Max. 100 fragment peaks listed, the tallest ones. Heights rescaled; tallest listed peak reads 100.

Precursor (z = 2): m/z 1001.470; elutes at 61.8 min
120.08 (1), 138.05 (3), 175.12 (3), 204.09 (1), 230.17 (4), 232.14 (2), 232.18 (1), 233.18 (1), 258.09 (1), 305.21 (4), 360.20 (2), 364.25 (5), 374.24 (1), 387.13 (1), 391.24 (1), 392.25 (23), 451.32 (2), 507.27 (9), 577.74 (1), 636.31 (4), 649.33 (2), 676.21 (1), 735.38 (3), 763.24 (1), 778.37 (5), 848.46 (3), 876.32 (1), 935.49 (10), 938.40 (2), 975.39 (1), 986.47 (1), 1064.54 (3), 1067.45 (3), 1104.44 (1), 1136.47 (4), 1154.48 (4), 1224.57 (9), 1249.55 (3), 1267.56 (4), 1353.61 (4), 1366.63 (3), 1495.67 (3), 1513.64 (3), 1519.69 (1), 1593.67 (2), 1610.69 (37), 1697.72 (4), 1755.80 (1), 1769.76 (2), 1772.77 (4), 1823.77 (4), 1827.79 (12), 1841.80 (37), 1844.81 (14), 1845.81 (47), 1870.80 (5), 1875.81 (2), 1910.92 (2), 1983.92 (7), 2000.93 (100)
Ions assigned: 175.12 (y1), 232.14 (y2), 360.20 (y3), 507.27 (y4), 636.31 (y5), 735.38 (y6), 848.46 (y7), 935.49 (y8), 1064.54 (y9), 1224.57 (y10), 1353.61 (y11), 1513.64 (y12), 1610.69 (y13), 392.25 (b1), 649.33 (b3), 778.37 (b4), 938.40 (b5), 1067.45 (b6), 1154.48 (b7), 1267.56 (b8), 1366.63 (b9), 1495.67 (b10), 1593.67 (y13-NH3), 1136.47 (b7-H2O), 1249.55 (b8-H2O), 364.25 (a1), 387.13 (PC[Carbamidomethyl]E internal), 676.21 (PC[Carbamidomethyl]EC[Carbamidomethyl]E internal), 763.24 (PC[Carbamidomethyl]EC[Carbamidomethyl]ES internal), 120.08 (F immonium), 305.21 (tag ion)
Match: [TMTpro]-SPC[Carbamidomethyl]EC[Carbamidomethyl]ESLVEFQGR 0.99
Chemical formula: C77[13C]7H133N21[15N]2O29S2
Monoisotopic mass: 2000.9257 Da
Share of listed intensity explained: 38%
Bond coverage: 13 of 13
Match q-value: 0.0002
Precursor neutral mass: 2000.925 Da
Stretches of unproven order: none

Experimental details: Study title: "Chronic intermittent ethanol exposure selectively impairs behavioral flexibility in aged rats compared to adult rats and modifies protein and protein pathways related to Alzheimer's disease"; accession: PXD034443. Species: Rattus norvegicus. Conditions of this sample: material: hippocampus; time: young adult (8 weeks old at start); tmt mix: ethanol gavage and water gavage rats; fraction: 12. Digestion of the proteins employed trypsin. Recorded on Q Exactive HF.